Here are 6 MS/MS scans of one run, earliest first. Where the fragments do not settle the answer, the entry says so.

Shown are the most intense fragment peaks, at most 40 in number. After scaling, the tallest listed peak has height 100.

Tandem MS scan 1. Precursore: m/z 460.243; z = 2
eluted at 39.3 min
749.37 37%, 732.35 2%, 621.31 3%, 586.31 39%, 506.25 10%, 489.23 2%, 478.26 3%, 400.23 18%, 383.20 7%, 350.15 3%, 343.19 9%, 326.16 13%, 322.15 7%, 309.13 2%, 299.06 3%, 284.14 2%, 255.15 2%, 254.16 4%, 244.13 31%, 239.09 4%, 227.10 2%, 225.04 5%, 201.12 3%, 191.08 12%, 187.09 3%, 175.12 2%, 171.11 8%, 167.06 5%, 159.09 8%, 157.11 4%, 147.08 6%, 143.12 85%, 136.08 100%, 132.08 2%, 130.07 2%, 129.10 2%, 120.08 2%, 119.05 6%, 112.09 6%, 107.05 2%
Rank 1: GIYWRPQ (near certain)
Monoisotopic mass: 918.4712 Da
Assigned peaks:
  136.08 Y immonium
  143.12 a2
  586.31 y4
  749.37 y5
  244.13 y2
  400.23 y3
  506.25 YWR internal
  343.19 WR internal
  159.09 W immonium
  171.11 b2
  322.15 YW-CO internal
  383.20 y3-NH3
  112.09 R-NH3 immonium
  147.08 y1
  254.16 RP internal
  350.15 YW internal
  732.35 y5-NH3
  227.10 y2-NH3

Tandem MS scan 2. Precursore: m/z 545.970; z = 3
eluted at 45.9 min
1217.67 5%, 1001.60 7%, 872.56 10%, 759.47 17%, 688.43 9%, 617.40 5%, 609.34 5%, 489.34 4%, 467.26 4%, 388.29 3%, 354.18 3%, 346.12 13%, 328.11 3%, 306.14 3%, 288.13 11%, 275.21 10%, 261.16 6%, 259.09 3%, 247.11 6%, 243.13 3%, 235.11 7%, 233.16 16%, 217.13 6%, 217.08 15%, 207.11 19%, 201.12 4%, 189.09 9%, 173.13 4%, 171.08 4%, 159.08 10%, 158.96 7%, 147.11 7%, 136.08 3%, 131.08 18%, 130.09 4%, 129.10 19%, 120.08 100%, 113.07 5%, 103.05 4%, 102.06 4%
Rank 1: ASFLSEELAAQTIKK (near certain)
Monoisotopic mass: 1634.8879 Da
Assigned peaks:
  120.08 F immonium
  207.11 SF-CO internal
  129.10 y1-H2O
  131.08 a2
  759.47 y7
  233.16 FL-CO internal
  217.08 SE internal
  346.12 SEE internal
  288.13 b3-H2O
  872.56 y8
  275.21 y2
  159.08 b2
  688.43 y6
  189.09 SE-CO internal
  1001.60 y9
  147.11 y1
  235.11 SF internal
  261.16 FL internal
  1217.67 y11
  609.34 y11^2
  617.40 y5
  489.34 y4
  102.06 E immonium
  173.13 LS-CO internal
  130.09 y1-NH3
  201.12 LS internal
  328.11 SEE-H2O internal
  388.29 y3
  243.13 EL internal
  259.09 EE internal
  306.14 b3

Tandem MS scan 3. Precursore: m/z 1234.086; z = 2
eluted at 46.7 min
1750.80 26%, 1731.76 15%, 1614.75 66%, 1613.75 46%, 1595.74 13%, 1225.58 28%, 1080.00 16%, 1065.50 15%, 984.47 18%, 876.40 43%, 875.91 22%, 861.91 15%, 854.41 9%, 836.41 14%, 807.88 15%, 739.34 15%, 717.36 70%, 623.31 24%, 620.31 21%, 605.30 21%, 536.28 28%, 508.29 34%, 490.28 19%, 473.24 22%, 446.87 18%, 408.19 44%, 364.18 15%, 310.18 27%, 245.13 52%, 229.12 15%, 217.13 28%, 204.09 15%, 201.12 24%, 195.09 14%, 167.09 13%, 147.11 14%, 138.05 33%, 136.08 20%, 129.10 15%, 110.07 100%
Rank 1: EVLGHSIAQLNAENDHPFYYK with a sodium ion in place of a proton (+21.982 Da); the site is not settled (very likely)
Assigned peaks:
  110.07 H immonium
  717.36 y5
  1614.75 b15 13C
  245.13 PF internal
  1613.75 b15
  408.19 PFY internal
  508.29 a5
  536.28 b5
  1225.58 p-NH3^2
  217.13 PF-CO internal
  310.18 y2
  1750.80 b16
  623.31 b6
  201.12 a2
  473.24 y3
  875.91 b16^2
  605.30 b6-H2O
  620.31 y4
  136.08 Y immonium
  129.10 y1-H2O
  229.12 b2
  1731.76 y14
  147.11 y1
  195.09 GH internal
  167.09 GH-CO internal
  1595.74 b15-H2O
  854.41 y6

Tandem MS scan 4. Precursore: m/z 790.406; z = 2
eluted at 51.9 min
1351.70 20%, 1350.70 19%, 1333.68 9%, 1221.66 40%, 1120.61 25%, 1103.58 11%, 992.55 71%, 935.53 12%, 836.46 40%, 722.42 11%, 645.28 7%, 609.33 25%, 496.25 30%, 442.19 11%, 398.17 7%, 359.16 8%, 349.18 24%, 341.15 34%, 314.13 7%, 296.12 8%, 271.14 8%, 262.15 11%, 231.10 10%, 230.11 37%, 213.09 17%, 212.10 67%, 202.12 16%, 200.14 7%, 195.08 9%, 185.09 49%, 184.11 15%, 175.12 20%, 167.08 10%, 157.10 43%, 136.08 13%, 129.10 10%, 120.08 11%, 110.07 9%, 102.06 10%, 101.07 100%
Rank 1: (cam)-ATETQGVNLLFSSR (likely)
Assigned peaks:
  101.07 a1
  992.55 y9
  212.10 b2-H2O
  157.10 GV internal
  1221.66 y11
  836.46 y7
  230.11 b2
  341.15 b3-H2O
  496.25 y4
  609.33 y5
  1120.61 y10
  349.18 y3
  1351.70 y12 13C
  175.12 y1
  1350.70 y12
  213.09 TE-H2O internal
  202.12 a2
  935.53 y8
  442.19 b4-H2O
  120.08 F immonium
  262.15 y2
  1103.58 y10-NH3
  722.42 y6
  231.10 TE internal
  102.06 E immonium
  129.10 GV-CO internal
  1333.68 y12-NH3
  359.16 b3
  271.14 GVN internal
  645.28 b6

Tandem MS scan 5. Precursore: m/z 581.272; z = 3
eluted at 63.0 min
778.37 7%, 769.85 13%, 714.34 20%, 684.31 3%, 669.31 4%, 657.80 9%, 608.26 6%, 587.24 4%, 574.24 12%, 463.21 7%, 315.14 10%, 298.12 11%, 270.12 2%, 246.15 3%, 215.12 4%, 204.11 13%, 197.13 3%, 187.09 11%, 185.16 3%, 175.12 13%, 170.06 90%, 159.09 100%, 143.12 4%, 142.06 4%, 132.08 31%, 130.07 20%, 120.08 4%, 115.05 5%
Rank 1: WQLVGITSWGEGC(cam)AR with a sodium ion in place of a proton (+21.982 Da) (unlocalised) (very likely)
Assigned peaks:
  159.09 W immonium
  714.34 y13^2
  769.85 y14-NH3^2
  175.12 y1
  298.12 b2-NH3
  315.14 b2
  657.80 y12^2
  778.37 y14^2
  463.21 y4
  608.26 y11^2
  246.15 y2

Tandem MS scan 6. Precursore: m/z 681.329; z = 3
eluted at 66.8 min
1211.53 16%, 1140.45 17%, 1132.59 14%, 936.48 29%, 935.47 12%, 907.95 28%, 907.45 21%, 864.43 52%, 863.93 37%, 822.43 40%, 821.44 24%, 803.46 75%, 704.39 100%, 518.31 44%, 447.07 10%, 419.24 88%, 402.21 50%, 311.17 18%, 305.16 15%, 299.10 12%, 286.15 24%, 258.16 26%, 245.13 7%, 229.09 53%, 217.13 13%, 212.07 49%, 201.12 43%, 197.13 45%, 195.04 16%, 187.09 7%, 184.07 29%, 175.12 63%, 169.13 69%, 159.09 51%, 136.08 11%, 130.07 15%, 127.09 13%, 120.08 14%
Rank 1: NNSPYEIENGVVWVPFR plus a sodium ion in place of a proton (+21.982 Da), site not determined (very likely)
Assigned peaks:
  704.39 y5
  419.24 y3
  803.46 y6
  169.13 VP-CO internal
  175.12 y1
  229.09 b2
  864.43 y14^2 13C
  159.09 W immonium
  402.21 y3-NH3
  212.07 b2-NH3
  197.13 VP internal
  518.31 y4
  863.93 y14^2
  907.95 y15^2 13C
  258.16 VW-CO internal
  286.15 VW internal
  907.45 y15^2
  1140.45 b10
  305.16 y2-NH3
  120.08 F immonium
  217.13 PF-CO internal
  299.10 b3-NH3
  136.08 Y immonium
  245.13 PF internal

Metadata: The biological material was derived from Mus musculus. The sample was digested using trypsin. The peptides were measured on Q Exactive.